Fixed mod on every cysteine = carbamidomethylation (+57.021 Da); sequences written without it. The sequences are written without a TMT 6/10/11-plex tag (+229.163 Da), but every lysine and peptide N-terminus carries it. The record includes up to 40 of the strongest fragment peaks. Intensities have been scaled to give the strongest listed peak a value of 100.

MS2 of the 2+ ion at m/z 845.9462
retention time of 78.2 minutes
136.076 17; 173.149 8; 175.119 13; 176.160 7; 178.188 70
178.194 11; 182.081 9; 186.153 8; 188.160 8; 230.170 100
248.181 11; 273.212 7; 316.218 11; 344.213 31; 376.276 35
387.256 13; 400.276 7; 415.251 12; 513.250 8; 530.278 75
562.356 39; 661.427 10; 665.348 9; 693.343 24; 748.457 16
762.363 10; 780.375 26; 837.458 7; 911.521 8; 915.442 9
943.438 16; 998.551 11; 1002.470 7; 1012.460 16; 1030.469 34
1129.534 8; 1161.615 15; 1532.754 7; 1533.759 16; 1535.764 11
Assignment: NADYSYSVWK
ID confidence: 99%
Modified residues: only the fixed ones
Molecular formula: C73[13C]8H117N15[15N]2O22
Calculated mass: 1689.8768 Da
Mass error: +0.6 ppm
Intensity explained: 74%
Bond coverage: 9 of 9
From protein: Complement C5 (C5, P01031)
Location: 1061-1070
Precursor neutral mass: 1689.878 Da
Interpreted peaks: 376.28 y1, 562.36 y2, 661.43 y3, 748.46 y4, 911.52 y5, 998.55 y6, 1161.62 y7, 344.21 b1, 415.25 b2, 530.28 b3, 693.34 b4, 780.38 b5, 943.44 b6, 1030.47 b7, 1129.53 b8, 513.25 b3-NH3, 762.36 b5-H2O, 1012.46 b7-H2O, 316.22 a1, 387.26 a2, 665.35 a4, 915.44 a6, 1002.47 a7, 136.08 immonium Y, 230.17 cleaved tag

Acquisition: Taxon: Homo sapiens. Digested with trypsin. Mass spectrometer Q Exactive, fragmentation HCD.